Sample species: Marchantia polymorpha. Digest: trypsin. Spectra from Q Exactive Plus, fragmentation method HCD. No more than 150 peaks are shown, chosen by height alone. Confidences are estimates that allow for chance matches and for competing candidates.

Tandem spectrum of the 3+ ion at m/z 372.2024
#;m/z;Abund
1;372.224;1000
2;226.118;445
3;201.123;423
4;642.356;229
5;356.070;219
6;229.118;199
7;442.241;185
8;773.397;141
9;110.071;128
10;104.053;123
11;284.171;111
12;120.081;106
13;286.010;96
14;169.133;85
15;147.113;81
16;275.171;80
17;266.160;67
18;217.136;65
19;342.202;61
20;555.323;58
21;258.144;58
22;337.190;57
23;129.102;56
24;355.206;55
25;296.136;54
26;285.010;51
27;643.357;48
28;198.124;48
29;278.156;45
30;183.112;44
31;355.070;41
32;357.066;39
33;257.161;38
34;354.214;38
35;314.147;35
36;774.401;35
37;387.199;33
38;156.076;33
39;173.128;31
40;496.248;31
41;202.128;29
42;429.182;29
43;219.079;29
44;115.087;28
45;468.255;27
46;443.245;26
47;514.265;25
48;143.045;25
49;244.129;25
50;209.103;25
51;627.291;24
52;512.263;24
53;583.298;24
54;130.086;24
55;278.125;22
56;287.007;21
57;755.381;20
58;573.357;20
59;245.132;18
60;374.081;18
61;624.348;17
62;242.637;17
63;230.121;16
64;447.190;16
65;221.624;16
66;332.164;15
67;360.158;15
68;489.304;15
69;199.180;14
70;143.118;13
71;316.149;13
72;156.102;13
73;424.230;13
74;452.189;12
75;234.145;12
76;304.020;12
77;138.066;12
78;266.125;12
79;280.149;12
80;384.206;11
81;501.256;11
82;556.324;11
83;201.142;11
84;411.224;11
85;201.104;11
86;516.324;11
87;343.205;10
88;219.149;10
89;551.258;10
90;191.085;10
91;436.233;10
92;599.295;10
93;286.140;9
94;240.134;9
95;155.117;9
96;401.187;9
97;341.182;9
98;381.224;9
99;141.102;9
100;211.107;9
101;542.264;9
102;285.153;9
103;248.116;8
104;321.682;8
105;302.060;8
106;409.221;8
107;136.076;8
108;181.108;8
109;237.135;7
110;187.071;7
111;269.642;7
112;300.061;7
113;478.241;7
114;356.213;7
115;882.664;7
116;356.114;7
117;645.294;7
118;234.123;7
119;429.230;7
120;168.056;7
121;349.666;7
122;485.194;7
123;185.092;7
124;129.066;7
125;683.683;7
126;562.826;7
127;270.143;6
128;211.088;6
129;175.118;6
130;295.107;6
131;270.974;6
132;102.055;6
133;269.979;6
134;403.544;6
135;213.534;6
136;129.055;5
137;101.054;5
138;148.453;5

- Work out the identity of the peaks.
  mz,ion
104.05,immonium M
110.07,immonium H
129.10,y1-H2O
130.09,y1-NH3
147.11,y1
181.11,internal-AH-CO
191.09,internal-MS-CO
201.12,a2
202.13,a2 iso1
209.10,internal-AH
211.11,b2-H2O
217.14,internal-LM-CO
219.08,internal-MS
221.62,y4^2
229.12,b2
230.12,b2 iso1
245.13,internal-LM
266.16,y2-H2O
278.13,internal-SAH-H2O
284.17,y2
296.14,internal-SAH
321.68,y6^2
332.16,internal-LMS
342.20,b3
343.21,b3 iso1
355.21,y3
356.21,y3 iso1
360.16,internal-DLM
387.20,y7^2
409.22,internal-ISAH
424.23,y4-H2O
442.24,y4
443.25,y4 iso1
447.19,internal-DLMS
501.26,y9^2
542.26,b5-H2O
555.32,y5
556.32,y5 iso1
624.35,y6-H2O
642.36,y6
643.36,y6 iso1
755.38,y7-H2O
773.40,y7
774.40,y7 iso1

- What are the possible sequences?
  1) IDLMSISAHK: confident, 99%

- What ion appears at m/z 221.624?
  You are looking at y4^2 at m/z 221.624, which corresponds to the last 4 residues (SAHK), charge 2+.

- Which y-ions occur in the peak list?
  y1, y2, y3, y4, y5, y6, y7 and y9.

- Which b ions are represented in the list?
  b2 and b3.